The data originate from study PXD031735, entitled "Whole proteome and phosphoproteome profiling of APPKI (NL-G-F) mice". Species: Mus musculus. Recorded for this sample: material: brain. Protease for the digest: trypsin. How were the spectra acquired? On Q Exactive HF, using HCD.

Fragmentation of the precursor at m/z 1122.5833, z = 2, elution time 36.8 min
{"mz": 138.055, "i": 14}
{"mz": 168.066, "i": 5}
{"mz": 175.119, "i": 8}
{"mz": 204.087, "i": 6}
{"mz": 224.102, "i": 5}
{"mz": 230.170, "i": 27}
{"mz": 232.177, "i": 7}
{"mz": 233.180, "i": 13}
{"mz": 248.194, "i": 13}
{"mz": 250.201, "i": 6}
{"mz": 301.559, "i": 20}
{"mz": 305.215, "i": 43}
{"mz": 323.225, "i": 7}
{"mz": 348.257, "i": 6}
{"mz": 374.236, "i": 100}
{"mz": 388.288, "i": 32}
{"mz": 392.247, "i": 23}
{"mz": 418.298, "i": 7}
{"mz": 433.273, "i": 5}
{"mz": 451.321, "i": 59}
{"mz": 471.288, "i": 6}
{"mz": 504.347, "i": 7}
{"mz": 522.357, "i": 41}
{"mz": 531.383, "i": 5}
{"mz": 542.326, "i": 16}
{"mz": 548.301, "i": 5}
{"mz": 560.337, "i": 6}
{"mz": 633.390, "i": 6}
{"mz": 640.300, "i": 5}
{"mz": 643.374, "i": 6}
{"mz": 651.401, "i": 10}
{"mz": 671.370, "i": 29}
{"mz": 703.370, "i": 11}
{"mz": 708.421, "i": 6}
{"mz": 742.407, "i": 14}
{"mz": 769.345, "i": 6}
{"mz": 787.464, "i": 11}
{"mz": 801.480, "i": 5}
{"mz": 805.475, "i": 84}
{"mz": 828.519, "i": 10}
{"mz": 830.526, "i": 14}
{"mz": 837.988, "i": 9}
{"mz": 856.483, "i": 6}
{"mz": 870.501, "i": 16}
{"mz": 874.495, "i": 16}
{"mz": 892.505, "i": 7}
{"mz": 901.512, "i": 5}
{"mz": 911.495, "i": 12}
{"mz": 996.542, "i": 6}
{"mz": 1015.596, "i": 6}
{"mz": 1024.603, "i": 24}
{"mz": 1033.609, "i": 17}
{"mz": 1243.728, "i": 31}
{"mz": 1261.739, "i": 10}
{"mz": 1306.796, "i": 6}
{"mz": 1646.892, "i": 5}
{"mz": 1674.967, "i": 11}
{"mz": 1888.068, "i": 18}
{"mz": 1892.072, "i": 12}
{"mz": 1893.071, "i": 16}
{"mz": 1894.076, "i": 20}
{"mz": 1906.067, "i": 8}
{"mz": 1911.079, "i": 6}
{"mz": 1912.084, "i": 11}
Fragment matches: [(451.321, "y1 +K(+304.21)"), (522.357, "y2 +A"), (651.401, "y3 +E"), (708.421, "y4 +G"), (805.475, "y5 +P"), (640.300, "b3 +(+304.21)-S(+79.97)PA"), (769.345, "b4 +E"), (504.347, "y2-H2O"), (633.390, "y3-H2O"), (787.464, "y5-H2O"), (874.495, "y6-H3PO4"), (1306.796, "y7-H3PO4"), (1674.967, "y11-H3PO4"), (837.988, "y11-H3PO4²⁺"), (471.288, "b2-H3PO4"), (542.326, "b3-H3PO4"), (671.370, "b4-H3PO4"), (742.407, "b5-H3PO4"), (801.480, "internal PAEAK(+304.21)"), (305.215, "cleaved tag")]
Interpretation: (+304.21)-S(+79.97)PAEAK(+304.21)S(+79.97)PGEAK(+304.21) [high]
Formula: C73[13C]21H159N17[15N]6O34P2 | Theoretical neutral mass: 2243.1422 Da | Precursor mass error: +4.4 ppm | Explained intensity: 39% | Bonds covered: 7 of 11 | From protein: Neurofilament heavy polypeptide (Nefh, P19246) | Protein positions: 535-546 | Species: Mus musculus | Observed mass: 2243.152 Da